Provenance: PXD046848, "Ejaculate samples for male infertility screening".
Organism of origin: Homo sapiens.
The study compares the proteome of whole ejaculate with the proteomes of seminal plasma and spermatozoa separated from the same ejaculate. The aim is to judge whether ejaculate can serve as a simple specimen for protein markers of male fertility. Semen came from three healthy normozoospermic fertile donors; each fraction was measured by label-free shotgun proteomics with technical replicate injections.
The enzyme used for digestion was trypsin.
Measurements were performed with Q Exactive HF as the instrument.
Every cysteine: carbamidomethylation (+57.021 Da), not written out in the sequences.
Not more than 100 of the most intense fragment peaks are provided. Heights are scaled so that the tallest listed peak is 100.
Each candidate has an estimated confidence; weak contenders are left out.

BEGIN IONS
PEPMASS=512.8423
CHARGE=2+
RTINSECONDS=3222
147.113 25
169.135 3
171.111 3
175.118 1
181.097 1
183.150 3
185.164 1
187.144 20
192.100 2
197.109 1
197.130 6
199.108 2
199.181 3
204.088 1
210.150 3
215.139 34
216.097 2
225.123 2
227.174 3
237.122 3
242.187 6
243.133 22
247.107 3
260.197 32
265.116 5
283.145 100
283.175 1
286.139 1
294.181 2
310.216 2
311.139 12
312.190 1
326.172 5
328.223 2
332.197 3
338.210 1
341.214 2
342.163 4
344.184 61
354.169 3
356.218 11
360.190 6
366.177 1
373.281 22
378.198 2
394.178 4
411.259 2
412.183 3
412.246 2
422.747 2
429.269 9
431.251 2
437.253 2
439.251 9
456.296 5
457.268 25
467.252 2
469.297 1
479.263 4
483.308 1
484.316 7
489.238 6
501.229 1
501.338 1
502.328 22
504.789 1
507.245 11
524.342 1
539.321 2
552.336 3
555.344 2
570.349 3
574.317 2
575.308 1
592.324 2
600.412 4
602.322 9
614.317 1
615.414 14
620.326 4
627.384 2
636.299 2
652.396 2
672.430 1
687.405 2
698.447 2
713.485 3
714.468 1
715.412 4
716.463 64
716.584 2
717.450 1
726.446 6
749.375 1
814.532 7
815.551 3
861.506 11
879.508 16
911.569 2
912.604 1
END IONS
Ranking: {"IPTLVQIIK": "99%"}
Share of listed intensity explained: 17%
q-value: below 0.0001
Precursor neutral mass: 1023.670 Da
Order taken from the database: none
Peaks accounted for: 260.20 y2; 147.11 y1; 373.28 y3; 814.53 y7; 484.32 y4-NH3; 242.19 y2-H2O; 456.30 y8²⁺; 600.41 y5; 713.49 y6; 183.15 a2; 652.40 b6; 294.18 b3-H2O; 501.34 y4; 524.34 b5; 312.19 b3